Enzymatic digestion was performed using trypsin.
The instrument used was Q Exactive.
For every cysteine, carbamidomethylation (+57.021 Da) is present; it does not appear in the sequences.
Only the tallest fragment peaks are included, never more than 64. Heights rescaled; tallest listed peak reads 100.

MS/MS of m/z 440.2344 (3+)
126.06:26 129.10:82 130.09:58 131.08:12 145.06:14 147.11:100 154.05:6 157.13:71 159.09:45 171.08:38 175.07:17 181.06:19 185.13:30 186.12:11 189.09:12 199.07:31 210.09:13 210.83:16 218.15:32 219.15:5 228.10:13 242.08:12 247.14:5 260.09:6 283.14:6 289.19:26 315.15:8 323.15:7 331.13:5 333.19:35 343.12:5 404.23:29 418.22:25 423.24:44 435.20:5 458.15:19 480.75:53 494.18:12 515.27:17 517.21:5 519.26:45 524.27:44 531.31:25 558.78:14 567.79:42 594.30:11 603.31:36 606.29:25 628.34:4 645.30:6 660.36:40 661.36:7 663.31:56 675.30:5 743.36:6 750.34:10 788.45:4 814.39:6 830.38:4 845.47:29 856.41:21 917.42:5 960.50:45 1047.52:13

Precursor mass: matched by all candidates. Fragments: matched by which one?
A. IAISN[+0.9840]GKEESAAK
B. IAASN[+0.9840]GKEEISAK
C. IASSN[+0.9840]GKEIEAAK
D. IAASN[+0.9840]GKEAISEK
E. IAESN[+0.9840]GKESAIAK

Option C. Looking at matched b and y ions, we get 5 for A, 4 for B, 14 for C, 3 for D and 6 for E.

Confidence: confident
What each peak is:
ion	m/z
y1-NH3	130.09
b2	185.13
y2	218.15
internal-SN[+0.9840]G-H2O	242.08
internal-SN[+0.9840]G	260.09
y3	289.19
y8++	423.24
y9++	480.75
y10-H2O++	515.27
y10++	524.27
y5	531.31
y11-H2O++	558.78
y11++	567.79
y12-H2O++	594.30
y12++	603.31
y6	660.36
y7	788.45
y8	845.47
y9	960.50
y10	1047.52